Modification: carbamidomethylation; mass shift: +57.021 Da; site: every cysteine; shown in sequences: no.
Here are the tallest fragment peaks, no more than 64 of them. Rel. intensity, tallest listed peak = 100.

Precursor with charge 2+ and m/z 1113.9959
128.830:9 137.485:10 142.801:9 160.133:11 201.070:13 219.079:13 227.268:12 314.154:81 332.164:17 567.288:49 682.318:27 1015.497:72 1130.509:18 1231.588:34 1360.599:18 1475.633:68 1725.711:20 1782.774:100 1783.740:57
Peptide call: MSLIGSYDETDSFVDYQTR
P(correct): 0.99
Close rivals: none close
Modified residues: none; Calculated monoisotopic mass: 2225.9787 Da; Explained intensity: 78%; Cleavages seen: 10 of 18; From protein: Talin-1 isoform X1 (LOC113499982, A0A7E5W6Y1); Position in protein: 1859-1877; Species: Trichoplusia ni
Ion assignments: 201.07 -> b2-H2O, 219.08 -> b2, 314.15 -> b3-H2O, 332.16 -> b3, 567.29 -> y4, 682.32 -> y5, 1015.50 -> y8, 1130.51 -> y9, 1360.60 -> y11, 1475.63 -> y12, 1725.71 -> y14, 1782.77 -> y15

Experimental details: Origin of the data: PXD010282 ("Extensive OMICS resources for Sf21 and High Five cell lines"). The study's record names Spodoptera frugiperda and Trichoplusia ni. Sample details: strain: High Five; material: cells; extract: tryptic peptides, high pH reversed-phase prefractionated; method: MaxQuant Andromeda peak list, HCD FTMS. Proteins were digested with trypsin. Peaks come from MaxQuant's processed lists, in which most multiply charged fragments are given as 1+.